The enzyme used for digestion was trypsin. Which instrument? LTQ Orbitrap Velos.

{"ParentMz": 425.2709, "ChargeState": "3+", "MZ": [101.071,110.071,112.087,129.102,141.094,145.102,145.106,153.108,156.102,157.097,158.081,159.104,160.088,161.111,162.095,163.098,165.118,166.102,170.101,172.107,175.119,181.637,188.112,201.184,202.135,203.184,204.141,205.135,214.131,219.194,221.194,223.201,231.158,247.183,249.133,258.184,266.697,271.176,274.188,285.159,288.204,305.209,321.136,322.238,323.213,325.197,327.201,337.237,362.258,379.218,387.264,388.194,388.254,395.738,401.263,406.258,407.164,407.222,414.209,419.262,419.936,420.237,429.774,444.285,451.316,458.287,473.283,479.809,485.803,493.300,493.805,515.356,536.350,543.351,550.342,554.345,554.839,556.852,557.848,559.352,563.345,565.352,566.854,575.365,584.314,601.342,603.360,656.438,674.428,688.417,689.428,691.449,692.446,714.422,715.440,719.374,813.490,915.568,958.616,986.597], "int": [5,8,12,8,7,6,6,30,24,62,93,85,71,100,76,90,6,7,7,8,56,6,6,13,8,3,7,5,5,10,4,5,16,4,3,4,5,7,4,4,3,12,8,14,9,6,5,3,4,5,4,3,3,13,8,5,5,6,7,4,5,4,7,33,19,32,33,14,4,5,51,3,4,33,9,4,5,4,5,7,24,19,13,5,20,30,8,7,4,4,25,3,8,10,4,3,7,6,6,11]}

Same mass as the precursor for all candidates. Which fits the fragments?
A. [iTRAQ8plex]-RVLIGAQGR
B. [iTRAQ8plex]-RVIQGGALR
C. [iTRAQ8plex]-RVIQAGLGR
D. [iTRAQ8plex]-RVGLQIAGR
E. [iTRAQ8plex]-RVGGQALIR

Chosen: B ([iTRAQ8plex]-RVIQGGALR). Tally of matched b and y ions: 7 for A, 15 for B, 9 for C, 6 for D and 9 for E.

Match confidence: confident
Fragment annotation: y(1) +R = 175.119, y(2) +L = 288.204, y(5) +GGA = 473.283, y(6) +Q = 601.342, y(7) +I = 714.422, y(8) +V = 813.490, b(1)++ +[iTRAQ8plex]-R = 231.158, b(3)++ +VI = 337.237, b(4)++ +Q = 401.263, b(5)++ +G = 429.774, b(6) +G = 915.568, b(6)++ = 458.287, b(7) +A = 986.597, b(7)++ = 493.805, b(8)++ +L = 550.342, y(2)-NH3 = 271.176, y(6)-NH3 = 584.314, b(2)-NH3 = 543.351, b(3)-NH3 = 656.438, parent-H2O+++ = 419.262, imm(Q) = 101.071, imm(R-NH3) = 112.087